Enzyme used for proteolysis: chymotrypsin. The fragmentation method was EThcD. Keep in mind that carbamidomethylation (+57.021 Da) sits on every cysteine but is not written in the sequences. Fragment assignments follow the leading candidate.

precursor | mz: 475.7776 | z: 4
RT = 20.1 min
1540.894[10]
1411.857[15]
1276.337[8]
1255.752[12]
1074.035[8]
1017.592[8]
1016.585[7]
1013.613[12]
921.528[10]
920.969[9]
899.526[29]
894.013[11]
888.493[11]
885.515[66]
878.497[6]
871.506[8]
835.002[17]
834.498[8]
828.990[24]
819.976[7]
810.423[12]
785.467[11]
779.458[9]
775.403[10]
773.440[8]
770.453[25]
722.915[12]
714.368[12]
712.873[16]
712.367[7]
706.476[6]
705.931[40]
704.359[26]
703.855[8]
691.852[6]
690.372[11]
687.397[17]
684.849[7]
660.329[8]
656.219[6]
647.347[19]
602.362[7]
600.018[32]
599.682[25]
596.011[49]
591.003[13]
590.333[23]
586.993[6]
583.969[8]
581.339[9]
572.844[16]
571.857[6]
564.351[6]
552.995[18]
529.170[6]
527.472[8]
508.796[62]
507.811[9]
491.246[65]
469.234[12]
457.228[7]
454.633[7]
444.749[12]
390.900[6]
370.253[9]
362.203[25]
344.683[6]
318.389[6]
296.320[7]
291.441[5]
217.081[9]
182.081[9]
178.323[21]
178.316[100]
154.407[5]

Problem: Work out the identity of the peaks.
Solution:
773.440  y7
571.857  y10++ +IKK
885.515  z8
1013.613  z9 +K
705.931  z12++ +RQI
770.453  z13++ +E
834.498  z14++ +K
599.682  z15+++ +E
217.081  b2 +SE
1540.894  b13
590.333  b15+++ +VE
362.203  c3 +SEK
491.246  c4 +E
647.347  c5 +R
775.403  c6 +Q
888.493  c7 +I
444.749  c7++
1016.585  c8 +K
508.796  c8++
572.844  c9++ +K
687.397  c11++ +QT
722.915  c12++ +A
779.458  c13++ +L
828.990  c14++ +V
552.995  c14+++
596.011  c15+++ +E
1411.857  z12+H
600.018  z15+++ isotope
1017.592  c8 isotope

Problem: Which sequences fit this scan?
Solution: SEKERQIKKQTALVEL (99%)

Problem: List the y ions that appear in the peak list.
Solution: y7 and y10.

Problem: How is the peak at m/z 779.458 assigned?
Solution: The peak at m/z 779.458 belongs to c13++, i.e. the first 13 residues (SEKERQIKKQTAL), charge 2+.

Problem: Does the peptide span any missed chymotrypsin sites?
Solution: Yes; the enzyme missed 1, after L13.

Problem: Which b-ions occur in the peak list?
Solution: b2, b13 and b15.